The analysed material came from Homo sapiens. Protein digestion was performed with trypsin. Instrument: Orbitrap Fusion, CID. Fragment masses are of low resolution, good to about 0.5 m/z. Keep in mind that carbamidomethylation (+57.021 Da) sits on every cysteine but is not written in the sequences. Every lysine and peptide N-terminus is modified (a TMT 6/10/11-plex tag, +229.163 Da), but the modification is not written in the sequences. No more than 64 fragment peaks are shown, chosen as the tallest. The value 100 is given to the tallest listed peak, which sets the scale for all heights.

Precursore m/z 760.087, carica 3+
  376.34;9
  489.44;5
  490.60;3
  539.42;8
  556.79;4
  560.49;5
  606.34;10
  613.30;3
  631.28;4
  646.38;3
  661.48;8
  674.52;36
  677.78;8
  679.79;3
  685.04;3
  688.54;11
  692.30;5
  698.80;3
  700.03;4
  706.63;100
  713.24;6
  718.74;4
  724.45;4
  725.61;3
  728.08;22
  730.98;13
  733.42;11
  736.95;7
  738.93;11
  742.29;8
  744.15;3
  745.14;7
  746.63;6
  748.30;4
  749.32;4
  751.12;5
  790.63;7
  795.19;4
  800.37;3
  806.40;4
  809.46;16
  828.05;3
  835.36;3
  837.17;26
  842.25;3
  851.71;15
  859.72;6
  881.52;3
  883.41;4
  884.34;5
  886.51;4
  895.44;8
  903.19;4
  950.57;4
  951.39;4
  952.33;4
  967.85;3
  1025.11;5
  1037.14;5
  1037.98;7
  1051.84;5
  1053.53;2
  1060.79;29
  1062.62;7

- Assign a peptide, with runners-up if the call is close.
  NFDAERDALNIETAIK - very strong, 99%

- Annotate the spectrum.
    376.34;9 y1
  489.44;5 y2
  490.60;3 none
  539.42;8 none
  556.79;4 none
  560.49;5 y3
  606.34;10 b3
  613.30;3 none
  631.28;4 none
  646.38;3 none
  661.48;8 y4
  674.52;36 none
  677.78;8 none
  679.79;3 none
  685.04;3 none
  688.54;11 b10++
  692.30;5 none
  698.80;3 none
  700.03;4 none
  706.63;100 none
  713.24;6 none
  718.74;4 none
  724.45;4 none
  725.61;3 none
  728.08;22 y11-H2O++
  730.98;13 none
  733.42;11 none
  736.95;7 none
  738.93;11 none
  742.29;8 none
  744.15;3 none
  745.14;7 none
  746.63;6 none
  748.30;4 none
  749.32;4 none
  751.12;5 none
  790.63;7 y5
  795.19;4 none
  800.37;3 none
  806.40;4 b5
  809.46;16 b12++
  828.05;3 none
  835.36;3 none
  837.17;26 y13++
  842.25;3 none
  851.71;15 none
  859.72;6 none
  881.52;3 none
  883.41;4 none
  884.34;5 none
  886.51;4 none
  895.44;8 none
  903.19;4 none
  950.57;4 none
  951.39;4 none
  952.33;4 none
  967.85;3 none
  1025.11;5 none
  1037.14;5 none
  1037.98;7 none
  1051.84;5 none
  1053.53;2 none
  1060.79;29 none
  1062.62;7 none

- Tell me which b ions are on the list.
  b3, b5, b10 and b12.